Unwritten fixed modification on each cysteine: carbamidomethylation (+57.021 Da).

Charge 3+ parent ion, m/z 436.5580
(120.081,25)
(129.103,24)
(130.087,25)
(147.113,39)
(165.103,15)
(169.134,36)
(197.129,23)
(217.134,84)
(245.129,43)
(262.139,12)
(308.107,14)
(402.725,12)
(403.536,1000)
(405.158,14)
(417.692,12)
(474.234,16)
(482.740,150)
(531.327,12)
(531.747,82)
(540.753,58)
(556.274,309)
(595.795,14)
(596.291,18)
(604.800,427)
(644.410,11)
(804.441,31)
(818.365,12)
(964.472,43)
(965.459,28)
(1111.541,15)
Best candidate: VPFCCLRLDK (prob. 99%)
Modifications: only the fixed ones | Precursor error: -0.3 ppm | Neutral mass: 1306.652 Da
Annotation:
147.113	y1
262.139	y2
531.327	y4
644.410	y5
804.441	y6
402.725	y6++
964.472	y7
482.740	y7++
1111.541	y8
556.274	y8++
604.800	y9++
403.536	y9+++
197.129	b2
129.103	y1-H2O
130.087	y1-NH3
595.795	y9-H2O++
596.291	y9-NH3++
169.134	a2
217.134	internal PF-CO
245.129	internal PF
308.107	internal FC
405.158	internal PFC
120.081	immonium F

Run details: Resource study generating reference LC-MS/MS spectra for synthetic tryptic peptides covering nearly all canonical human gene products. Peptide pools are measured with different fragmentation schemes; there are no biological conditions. Conditions of this sample: run type: standard. Fragmentation mode: HCD. Sample: chemically synthesised peptides.